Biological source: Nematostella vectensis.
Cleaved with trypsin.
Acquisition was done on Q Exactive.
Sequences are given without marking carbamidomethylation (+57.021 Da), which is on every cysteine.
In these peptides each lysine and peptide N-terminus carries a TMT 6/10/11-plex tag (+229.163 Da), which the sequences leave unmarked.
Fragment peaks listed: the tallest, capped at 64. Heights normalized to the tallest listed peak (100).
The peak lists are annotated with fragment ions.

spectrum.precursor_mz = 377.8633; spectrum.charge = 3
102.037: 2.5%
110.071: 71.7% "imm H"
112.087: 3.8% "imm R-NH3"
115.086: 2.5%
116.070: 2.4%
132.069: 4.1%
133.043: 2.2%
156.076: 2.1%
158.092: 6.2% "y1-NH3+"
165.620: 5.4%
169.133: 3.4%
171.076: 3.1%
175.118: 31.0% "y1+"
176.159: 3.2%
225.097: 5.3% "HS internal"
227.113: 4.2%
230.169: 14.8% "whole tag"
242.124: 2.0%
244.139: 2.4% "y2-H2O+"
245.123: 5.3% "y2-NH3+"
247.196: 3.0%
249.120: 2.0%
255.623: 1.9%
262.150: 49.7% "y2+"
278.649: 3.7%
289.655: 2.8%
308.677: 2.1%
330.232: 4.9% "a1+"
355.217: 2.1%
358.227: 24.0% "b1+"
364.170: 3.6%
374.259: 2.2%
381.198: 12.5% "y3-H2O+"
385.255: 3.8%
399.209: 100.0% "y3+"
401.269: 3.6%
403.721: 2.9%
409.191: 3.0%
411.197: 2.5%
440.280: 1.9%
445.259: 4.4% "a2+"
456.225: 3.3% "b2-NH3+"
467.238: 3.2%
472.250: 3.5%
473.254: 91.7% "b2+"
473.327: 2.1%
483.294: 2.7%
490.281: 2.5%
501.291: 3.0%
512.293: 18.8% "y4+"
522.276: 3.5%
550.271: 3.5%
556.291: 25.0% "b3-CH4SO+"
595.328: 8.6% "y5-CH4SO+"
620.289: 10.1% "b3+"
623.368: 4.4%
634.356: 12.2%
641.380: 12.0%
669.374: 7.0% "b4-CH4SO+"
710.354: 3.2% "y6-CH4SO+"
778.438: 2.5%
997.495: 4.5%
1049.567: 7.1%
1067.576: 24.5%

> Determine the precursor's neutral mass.
A neutral mass of 1130.568 Da follows from (m/z − 1.00728) × 3.

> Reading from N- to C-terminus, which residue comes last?
R, arginine.

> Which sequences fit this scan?
1. QDM(+15.99)LHSR (confidence 99%)

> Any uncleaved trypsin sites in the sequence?
None.

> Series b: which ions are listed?
b1, b2 and b3.

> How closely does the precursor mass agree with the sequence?
m/z calculated: 377.8641. Resulting error: -2.2 ppm.